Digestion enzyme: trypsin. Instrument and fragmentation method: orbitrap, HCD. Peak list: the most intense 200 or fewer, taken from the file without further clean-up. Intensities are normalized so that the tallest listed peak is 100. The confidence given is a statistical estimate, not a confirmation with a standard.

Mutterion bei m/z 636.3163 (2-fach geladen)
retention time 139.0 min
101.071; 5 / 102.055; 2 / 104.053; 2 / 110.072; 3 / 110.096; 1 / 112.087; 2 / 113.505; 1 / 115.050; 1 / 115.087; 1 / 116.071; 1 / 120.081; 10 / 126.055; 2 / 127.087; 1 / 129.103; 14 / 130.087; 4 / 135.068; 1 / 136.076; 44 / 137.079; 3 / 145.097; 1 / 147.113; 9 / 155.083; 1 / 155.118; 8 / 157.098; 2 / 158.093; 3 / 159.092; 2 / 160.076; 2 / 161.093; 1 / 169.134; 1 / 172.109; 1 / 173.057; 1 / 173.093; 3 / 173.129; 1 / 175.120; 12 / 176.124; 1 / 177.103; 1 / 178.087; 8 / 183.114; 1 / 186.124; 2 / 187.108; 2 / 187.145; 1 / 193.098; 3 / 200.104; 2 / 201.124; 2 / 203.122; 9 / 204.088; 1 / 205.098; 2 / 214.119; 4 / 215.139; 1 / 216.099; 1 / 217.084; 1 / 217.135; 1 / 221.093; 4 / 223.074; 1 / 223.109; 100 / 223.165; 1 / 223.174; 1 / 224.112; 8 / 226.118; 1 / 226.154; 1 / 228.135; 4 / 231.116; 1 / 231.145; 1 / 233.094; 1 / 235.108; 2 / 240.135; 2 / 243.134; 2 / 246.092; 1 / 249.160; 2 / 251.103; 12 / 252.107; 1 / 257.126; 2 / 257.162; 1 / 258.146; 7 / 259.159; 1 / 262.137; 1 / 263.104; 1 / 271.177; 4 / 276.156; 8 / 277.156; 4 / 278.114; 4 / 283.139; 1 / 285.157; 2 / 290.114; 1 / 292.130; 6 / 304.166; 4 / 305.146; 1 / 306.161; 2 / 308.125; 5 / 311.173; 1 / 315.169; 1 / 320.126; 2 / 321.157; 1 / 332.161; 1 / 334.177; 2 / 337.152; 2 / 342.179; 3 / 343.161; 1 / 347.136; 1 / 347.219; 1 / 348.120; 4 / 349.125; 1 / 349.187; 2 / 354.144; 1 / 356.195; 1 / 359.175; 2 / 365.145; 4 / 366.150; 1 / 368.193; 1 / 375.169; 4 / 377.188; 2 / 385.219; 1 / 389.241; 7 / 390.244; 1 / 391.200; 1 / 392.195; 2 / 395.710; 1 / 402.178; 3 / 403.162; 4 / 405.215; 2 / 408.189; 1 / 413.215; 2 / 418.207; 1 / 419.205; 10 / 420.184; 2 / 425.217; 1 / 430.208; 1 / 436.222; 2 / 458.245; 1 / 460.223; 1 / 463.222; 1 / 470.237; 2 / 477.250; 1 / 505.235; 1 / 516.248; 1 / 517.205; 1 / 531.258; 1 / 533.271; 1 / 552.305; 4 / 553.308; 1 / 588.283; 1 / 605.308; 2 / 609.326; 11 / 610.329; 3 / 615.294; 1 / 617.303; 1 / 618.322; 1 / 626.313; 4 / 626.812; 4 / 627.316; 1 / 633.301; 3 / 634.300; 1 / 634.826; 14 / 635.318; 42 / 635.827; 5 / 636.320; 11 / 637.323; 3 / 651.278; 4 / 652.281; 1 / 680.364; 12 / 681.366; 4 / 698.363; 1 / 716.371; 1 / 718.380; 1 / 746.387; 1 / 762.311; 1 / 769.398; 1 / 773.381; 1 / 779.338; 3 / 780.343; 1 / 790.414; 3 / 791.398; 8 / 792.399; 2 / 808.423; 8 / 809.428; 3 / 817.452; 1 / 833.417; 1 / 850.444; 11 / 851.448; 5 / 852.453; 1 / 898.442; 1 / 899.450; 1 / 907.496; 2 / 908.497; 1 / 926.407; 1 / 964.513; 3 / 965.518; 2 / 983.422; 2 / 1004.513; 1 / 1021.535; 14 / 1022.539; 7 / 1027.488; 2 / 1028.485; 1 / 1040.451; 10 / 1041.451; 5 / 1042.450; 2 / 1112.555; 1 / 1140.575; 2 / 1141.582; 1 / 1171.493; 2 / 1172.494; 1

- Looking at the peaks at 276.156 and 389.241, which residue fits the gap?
  The interval measures 113.085 and matches leucine or isoleucine (L/I), residue mass 113.084.

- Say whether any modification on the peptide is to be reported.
  No, there is none to report.

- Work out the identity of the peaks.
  [(101.071, "immonium Q"), (102.055, "immonium E"), (115.050, "GG internal"), (129.103, "y1-H2O"), (130.087, "y1-NH3"), (136.076, "immonium Y"), (137.079, "immonium Y 13C"), (147.113, "y1"), (157.098, "GV internal"), (172.109, "QA-CO internal"), (193.098, "YG-CO internal"), (200.104, "QA internal"), (214.119, "GGV internal"), (215.139, "LE-CO internal"), (221.093, "YG internal"), (223.109, "a2"), (224.112, "a2 13C"), (228.135, "VQ internal"), (233.094, "b2-H2O"), (243.134, "LE internal"), (249.160, "YL-CO internal"), (251.103, "b2"), (252.107, "b2 13C"), (257.126, "QAG internal"), (258.146, "y2-H2O"), (276.156, "y2"), (277.156, "YL internal"), (278.114, "YGG internal"), (285.157, "GVQ internal"), (290.114, "b3-H2O"), (292.130, "AGY internal"), (308.125, "b3"), (334.177, "GYL internal"), (337.152, "a4"), (342.179, "GGVQ internal"), (347.136, "b4-H2O"), (356.195, "GVQA internal"), (365.145, "b4"), (366.150, "b4 13C"), (389.241, "y3"), (390.244, "y3 13C"), (395.710, "y7-H2O 2+"), (405.215, "AGYL internal"), (463.222, "GYLE internal"), (552.305, "y4"), (553.308, "y4 13C"), (609.326, "y5"), (610.329, "y5 13C"), (636.320, "precursor 2+"), (680.364, "y6"), (681.366, "y6 13C"), (790.414, "y7-H2O"), (791.398, "y7-NH3"), (792.399, "y7-NH3 13C"), (808.423, "y7"), (809.428, "y7 13C"), (907.496, "y8"), (908.497, "y8 13C"), (964.513, "y9"), (965.518, "y9 13C"), (1004.513, "y10-NH3"), (1021.535, "y10"), (1022.539, "y10 13C")]

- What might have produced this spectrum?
  SYGGVQAGYLEK
P(correct): 99%

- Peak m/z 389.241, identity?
  m/z 389.241, ion y3, the last 3 residues (LEK), charge 1+.